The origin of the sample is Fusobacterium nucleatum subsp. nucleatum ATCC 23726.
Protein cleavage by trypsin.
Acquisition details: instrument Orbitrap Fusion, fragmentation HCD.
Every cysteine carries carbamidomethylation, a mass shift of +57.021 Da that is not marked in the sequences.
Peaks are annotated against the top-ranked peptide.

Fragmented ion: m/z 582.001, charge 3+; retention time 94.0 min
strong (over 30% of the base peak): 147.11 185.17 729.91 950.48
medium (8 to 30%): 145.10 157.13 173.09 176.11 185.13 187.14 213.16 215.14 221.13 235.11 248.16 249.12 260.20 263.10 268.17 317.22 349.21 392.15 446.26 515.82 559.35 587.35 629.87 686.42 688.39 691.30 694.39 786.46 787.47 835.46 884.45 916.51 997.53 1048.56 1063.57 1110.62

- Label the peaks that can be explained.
  147.11: y1 | 248.16: y2 | 349.21: y3 | 515.82: y9^2+ | 629.87: y11^2+ | 694.39: y12^2+ | 729.91: y13^2+ | 786.46: y14^2+ | 173.09: b2 | 268.17: b3-H2O | 145.10: a2

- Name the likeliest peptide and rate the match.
  * ATLAEIDGRIEILTTK: almost certain

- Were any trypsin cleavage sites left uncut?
  n = 1; after R9.

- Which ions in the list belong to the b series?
  b2.

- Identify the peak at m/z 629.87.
  Peak at m/z 629.87, assigned y11^2+: the last 11 residues (IDGRIEILTTK), charge 2+.